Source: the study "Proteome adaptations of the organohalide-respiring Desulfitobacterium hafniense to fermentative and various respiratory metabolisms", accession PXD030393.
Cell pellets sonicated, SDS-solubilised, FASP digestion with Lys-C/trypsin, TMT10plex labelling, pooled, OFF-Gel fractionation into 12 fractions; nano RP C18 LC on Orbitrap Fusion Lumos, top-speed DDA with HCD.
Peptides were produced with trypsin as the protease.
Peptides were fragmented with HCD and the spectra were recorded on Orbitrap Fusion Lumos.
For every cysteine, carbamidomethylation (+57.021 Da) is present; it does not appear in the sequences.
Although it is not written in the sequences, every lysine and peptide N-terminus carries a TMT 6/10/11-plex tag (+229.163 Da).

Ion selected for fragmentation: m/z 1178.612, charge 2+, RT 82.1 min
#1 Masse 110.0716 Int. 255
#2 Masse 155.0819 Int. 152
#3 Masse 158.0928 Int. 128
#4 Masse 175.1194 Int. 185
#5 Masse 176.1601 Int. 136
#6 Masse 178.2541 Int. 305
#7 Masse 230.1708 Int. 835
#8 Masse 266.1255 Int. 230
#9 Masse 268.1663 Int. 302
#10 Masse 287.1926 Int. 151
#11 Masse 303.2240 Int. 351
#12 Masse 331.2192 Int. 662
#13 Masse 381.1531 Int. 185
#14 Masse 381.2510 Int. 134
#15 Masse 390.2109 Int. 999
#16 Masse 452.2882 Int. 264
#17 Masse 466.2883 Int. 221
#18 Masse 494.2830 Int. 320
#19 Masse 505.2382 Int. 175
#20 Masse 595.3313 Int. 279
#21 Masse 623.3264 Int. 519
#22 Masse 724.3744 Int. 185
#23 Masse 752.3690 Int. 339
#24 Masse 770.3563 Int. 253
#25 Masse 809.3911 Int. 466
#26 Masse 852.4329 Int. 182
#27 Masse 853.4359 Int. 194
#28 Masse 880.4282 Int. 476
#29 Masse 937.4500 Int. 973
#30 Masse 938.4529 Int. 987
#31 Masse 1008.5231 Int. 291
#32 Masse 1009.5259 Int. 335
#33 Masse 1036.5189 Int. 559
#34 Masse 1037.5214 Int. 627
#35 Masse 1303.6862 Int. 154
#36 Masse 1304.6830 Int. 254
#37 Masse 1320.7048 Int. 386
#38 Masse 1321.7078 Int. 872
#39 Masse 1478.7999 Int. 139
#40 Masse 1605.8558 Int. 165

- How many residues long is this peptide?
  Peptide length = 21 residues.

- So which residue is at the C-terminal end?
  R, arginine.

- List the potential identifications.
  {"TYEEGAGVPGLIAVHQDASGR": "confident, 99%"}

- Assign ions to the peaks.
  175.1194 = y1, 390.2109 = y4, 505.2382 = y5, 770.3563 = y7, 1320.7048 = y13, 331.2192 = b1, 494.2830 = b2, 623.3264 = b3, 752.3690 = b4, 809.3911 = b5, 880.4282 = b6, 937.4500 = b7, 1036.5189 = b8, 1303.6862 = b11, 158.0928 = y1-NH3, 303.2240 = a1, 466.2883 = a2, 595.3313 = a3, 724.3744 = a4, 852.4329 = a6, 1008.5231 = a8, 155.0819 = internal PG, 266.1255 = internal HQ, 268.1663 = internal PGL, 381.1531 = internal HQD, 381.2510 = internal PGLI, 452.2882 = internal PGLIA, 110.0716 = imm(H), 230.1708 = tag ion, 853.4359 = a6 isotope, 938.4529 = b7 isotope, 1009.5259 = a8 isotope, 1037.5214 = b8 isotope

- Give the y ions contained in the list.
  y1, y4, y5, y7 and y13.

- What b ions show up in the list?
  b1, b2, b3, b4, b5, b6, b7, b8 and b11.

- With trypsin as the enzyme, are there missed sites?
  Zero.